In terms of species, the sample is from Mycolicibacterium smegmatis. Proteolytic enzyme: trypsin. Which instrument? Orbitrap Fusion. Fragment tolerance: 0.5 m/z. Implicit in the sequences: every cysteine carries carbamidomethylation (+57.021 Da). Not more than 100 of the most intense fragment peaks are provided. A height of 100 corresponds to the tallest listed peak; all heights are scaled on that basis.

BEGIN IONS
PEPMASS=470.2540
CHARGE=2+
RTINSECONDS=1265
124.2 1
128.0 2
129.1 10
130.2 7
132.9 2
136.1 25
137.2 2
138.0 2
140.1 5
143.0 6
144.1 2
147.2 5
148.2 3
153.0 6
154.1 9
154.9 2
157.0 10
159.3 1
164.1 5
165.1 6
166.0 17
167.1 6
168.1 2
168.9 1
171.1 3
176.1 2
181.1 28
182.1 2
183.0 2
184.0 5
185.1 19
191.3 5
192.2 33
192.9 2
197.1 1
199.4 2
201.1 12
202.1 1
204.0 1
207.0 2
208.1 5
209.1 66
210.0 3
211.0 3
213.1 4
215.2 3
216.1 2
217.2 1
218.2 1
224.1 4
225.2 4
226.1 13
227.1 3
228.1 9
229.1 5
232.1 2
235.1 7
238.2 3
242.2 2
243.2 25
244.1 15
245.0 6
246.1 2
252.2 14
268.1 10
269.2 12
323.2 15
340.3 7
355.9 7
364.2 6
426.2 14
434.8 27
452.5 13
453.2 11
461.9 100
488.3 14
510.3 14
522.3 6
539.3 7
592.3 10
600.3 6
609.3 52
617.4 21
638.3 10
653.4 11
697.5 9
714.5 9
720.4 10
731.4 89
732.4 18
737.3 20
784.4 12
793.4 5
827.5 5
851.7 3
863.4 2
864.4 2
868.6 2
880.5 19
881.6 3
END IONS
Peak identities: 181.1 = a2, 209.1 = b2, 323.2 = b3, 434.8 = y7^2+, 488.3 = y4, 617.4 = y5, 714.5 = y6-17, 731.4 = y6, 732.4 = y6 isotope
Likeliest peptide: AHNEIISR
Assignment confidence: 95%
Elemental formula: C39H66N14O13 | Precursor mass error: +0.1 ppm | Explained intensity: 28% | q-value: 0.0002 | Measured neutral mass: 938.493 Da | Stretches of unproven order: I5-R8